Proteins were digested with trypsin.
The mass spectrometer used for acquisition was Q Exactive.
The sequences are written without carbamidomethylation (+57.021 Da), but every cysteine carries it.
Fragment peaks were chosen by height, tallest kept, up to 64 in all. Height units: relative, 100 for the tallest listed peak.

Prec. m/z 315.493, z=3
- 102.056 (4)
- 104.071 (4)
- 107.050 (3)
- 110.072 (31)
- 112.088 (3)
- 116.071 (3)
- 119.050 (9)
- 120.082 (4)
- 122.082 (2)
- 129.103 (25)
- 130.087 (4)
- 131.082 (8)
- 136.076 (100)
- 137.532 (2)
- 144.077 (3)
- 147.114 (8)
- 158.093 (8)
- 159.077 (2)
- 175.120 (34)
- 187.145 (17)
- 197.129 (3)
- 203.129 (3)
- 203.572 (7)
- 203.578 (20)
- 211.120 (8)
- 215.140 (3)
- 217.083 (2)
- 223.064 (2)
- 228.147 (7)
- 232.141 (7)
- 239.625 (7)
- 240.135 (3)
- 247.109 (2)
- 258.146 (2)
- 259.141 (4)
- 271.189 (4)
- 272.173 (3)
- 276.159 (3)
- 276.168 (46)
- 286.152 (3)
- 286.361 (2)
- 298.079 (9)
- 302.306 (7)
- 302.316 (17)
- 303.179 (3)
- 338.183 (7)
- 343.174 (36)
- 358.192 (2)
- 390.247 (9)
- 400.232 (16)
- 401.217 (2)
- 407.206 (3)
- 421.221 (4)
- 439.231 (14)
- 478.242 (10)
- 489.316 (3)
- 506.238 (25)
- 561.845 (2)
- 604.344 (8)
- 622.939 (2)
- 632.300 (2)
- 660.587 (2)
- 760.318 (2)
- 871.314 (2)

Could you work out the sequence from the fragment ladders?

Neutral mass 943.457 Da (precursor m/z 315.493, 3+).

Start at 19.018 (water plus a proton) and follow the y series from the C-terminus:
y1 175.120: +156.102 = R
y2 276.168: +101.048 = T
y3 439.231: +163.063 = Y
MH+ exceeds the last y ion by 505.23, corresponding to a gap of unknown composition

We read the b series from the N-terminus, starting from a proton (1.007):
b2 228.147: +227.140 = tentatively A + R, or L/I + N, or Q + V, order unknown
b3 343.174: +115.027 = D
b4 506.238: +163.064 = Y
Taking water and the last b ion from MH+ leaves 420.22 = a gap of unknown composition

Together the steps give <gap 227.140>DYYTR, with each open stretch written as its mass.

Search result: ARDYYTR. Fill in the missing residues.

Gap 227.140 -> AR (227.138)
The whole peptide comes to 943.451 Da, against 943.457 measured.

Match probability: 99%
Peak labels:
- y1 +R, 175.120
- y2 +T, 276.168
- y3 +Y, 439.231
- b2 +AR, 228.147
- b3 +D, 343.174
- b4 +Y, 506.238
- y1-NH3, 158.093
- y2-NH3, 259.141
- y3-H2O, 421.221
- b2-NH3, 211.120
- a4, 478.242
- immonium R-NH3, 112.088
- immonium Y, 136.076